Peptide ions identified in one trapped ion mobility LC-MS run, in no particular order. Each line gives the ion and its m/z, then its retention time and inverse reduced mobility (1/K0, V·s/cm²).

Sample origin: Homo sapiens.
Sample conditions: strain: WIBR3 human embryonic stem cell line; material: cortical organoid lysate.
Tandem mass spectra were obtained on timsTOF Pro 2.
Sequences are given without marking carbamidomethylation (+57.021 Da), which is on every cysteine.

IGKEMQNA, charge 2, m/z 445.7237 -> 1/K0 0.743, RT 7.4 min
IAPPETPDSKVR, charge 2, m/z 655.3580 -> 1/K0 0.925, RT 19.8 min
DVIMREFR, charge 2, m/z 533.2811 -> 1/K0 0.844, RT 32.7 min
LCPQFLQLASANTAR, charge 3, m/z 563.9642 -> 1/K0 0.802, RT 52.8 min
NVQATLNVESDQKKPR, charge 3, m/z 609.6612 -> 1/K0 0.852, RT 15.9 min
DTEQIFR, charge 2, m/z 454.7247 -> 1/K0 0.767, RT 22.5 min
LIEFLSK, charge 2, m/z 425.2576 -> 1/K0 0.753, RT 46.3 min
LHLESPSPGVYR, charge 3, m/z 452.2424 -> 1/K0 0.736, RT 33.2 min
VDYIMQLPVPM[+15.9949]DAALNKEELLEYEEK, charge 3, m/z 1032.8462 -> 1/K0 1.033, RT 75.6 min
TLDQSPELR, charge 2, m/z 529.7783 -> 1/K0 0.829, RT 21.3 min
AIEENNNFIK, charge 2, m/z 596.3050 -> 1/K0 0.876, RT 28.1 min
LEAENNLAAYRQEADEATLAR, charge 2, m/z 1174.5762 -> 1/K0 1.213, RT 47.7 min
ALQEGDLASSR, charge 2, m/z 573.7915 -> 1/K0 0.863, RT 18.9 min
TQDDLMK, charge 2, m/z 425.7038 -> 1/K0 0.766, RT 10.4 min
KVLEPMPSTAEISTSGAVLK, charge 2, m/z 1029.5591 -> 1/K0 1.174, RT 51.1 min
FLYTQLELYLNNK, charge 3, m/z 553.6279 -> 1/K0 0.825, RT 51.1 min
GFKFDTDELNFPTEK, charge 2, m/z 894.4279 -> 1/K0 1.084, RT 58.3 min
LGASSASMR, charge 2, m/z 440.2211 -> 1/K0 0.752, RT 10.1 min
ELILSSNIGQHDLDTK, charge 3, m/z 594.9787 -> 1/K0 0.809, RT 45.4 min
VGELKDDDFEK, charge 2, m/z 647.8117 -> 1/K0 0.914, RT 22.1 min
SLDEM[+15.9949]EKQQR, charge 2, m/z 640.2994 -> 1/K0 0.891, RT 3.9 min
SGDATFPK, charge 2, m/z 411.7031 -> 1/K0 0.705, RT 11.1 min
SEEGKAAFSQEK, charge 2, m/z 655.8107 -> 1/K0 0.902, RT 6.9 min
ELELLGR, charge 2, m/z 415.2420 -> 1/K0 0.752, RT 40.2 min
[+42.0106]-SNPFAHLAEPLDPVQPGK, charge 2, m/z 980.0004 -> 1/K0 1.115, RT 69.7 min
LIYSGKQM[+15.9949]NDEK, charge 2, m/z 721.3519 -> 1/K0 0.978, RT 8.7 min
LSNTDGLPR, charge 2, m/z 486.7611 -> 1/K0 0.801, RT 18.1 min
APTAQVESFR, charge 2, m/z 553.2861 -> 1/K0 0.861, RT 24.3 min
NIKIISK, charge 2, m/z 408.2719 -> 1/K0 0.736, RT 10.9 min
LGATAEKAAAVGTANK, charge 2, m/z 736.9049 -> 1/K0 1.008, RT 14.2 min
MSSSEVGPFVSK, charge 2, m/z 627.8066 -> 1/K0 0.885, RT 33.1 min
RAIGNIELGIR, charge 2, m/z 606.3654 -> 1/K0 0.920, RT 39.6 min
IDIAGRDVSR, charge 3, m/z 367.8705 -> 1/K0 0.679, RT 22.3 min
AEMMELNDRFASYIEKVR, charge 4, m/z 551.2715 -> 1/K0 0.808, RT 60.8 min
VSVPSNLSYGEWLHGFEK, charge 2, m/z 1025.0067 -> 1/K0 1.194, RT 65.6 min
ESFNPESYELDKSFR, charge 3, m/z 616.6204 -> 1/K0 0.850, RT 50.1 min
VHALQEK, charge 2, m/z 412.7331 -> 1/K0 0.721, RT 2.8 min
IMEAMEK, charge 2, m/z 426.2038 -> 1/K0 0.741, RT 15.0 min
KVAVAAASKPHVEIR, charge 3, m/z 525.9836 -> 1/K0 0.871, RT 18.1 min
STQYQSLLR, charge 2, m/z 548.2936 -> 1/K0 0.842, RT 31.0 min
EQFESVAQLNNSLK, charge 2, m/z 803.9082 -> 1/K0 0.999, RT 48.4 min
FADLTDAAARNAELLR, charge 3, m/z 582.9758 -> 1/K0 0.869, RT 54.1 min
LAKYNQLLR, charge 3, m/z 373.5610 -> 1/K0 0.710, RT 24.8 min